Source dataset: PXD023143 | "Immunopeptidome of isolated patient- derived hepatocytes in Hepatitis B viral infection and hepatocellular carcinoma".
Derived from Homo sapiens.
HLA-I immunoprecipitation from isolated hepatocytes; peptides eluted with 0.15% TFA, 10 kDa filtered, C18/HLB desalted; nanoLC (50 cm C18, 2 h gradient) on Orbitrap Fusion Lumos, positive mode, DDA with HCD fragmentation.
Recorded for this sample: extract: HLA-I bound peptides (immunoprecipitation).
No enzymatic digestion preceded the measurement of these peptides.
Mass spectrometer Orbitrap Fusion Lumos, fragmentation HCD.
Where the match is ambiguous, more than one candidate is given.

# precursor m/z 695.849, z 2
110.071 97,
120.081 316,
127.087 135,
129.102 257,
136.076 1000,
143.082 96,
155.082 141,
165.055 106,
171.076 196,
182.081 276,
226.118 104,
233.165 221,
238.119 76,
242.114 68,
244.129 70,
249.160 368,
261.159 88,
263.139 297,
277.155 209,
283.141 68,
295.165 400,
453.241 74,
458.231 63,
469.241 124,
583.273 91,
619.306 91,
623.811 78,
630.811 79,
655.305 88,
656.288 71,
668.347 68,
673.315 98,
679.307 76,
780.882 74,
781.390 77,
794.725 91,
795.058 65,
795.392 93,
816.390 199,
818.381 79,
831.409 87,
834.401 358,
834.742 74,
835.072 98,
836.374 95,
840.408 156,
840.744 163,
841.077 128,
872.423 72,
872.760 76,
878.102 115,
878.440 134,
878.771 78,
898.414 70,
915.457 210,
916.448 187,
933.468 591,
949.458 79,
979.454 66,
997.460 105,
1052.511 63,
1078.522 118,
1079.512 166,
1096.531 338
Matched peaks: 182.081 is y1, 295.165 is y2, 458.231 is y3, 261.159 is b2, 619.306 is b5, 834.401 is b7, 933.468 is b8, 1096.531 is b9, 277.155 is y2-H2O, 816.390 is b7-H2O, 915.457 is b8-H2O, 916.448 is b8-NH3, 1078.522 is b9-H2O, 1079.512 is b9-NH3, 233.165 is a2, 244.129 is internal-DK, 263.139 is internal-VY, 120.081 is imm. F, 136.076 is imm. Y
Top hit: FIDKDNTVYLY, 99%
Molecular formula: C66H95N13O20; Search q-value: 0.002; Protein: Serum paraoxonase/lactonase 3 (PON3, Q15166); Organism: Homo sapiens; Order not fixed by the main ion series: F1-I2, D3-D5, N6-T7